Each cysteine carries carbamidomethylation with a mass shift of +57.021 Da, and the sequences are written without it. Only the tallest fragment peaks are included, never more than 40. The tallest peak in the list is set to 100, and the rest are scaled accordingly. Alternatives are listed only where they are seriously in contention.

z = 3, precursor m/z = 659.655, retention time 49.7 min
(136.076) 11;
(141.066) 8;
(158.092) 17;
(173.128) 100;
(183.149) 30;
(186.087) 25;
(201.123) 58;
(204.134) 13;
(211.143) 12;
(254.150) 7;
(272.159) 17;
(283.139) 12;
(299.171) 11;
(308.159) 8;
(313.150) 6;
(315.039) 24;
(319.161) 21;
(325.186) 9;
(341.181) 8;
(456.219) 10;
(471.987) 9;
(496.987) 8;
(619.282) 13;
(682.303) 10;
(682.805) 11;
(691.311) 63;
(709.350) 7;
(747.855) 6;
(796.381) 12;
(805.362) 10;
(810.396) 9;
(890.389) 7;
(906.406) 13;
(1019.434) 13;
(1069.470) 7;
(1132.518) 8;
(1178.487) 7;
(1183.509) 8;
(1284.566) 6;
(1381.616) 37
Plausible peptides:
* SLANPLPTNYTWYHN[Deamidated]GK | very high
Formula: C91H129N23O27; Bond coverage: 14 of 16; Source protein: B-cell receptor CD22 (CD22, P20273); Protein positions: 355-371; Measured neutral mass: 1975.943 Da; Order not shown by the fragments: S1-L2, G16-K17
Assignments: y2 +GK 204.134; y3 +N[Deamidated] 319.161; y4 +H 456.219; y5 +Y 619.282; y6 +W 805.362; y7 +T 906.406; y8 +Y 1069.470; y9 +N 1183.509; y10 +T 1284.566; y11 +P 1381.616; y11++ 691.311; y12++ +L 747.855; y13++ +P 796.381; b2 +SL 201.123; b3 +A 272.159; y11-H2O++ 682.303; y11-NH3++ 682.805; b3-H2O 254.150; a2 173.128; int(AN-CO) 158.092; int(PL-CO) 183.149; int(AN) 186.087; int(PL) 211.143; int(ANP) 283.139; int(LAN) 299.171; int(PTN) 313.150; int(NPL) 325.186; imm(Y) 136.076

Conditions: In terms of species, the sample is from Homo sapiens. Tandem mass spectra were obtained by HCD.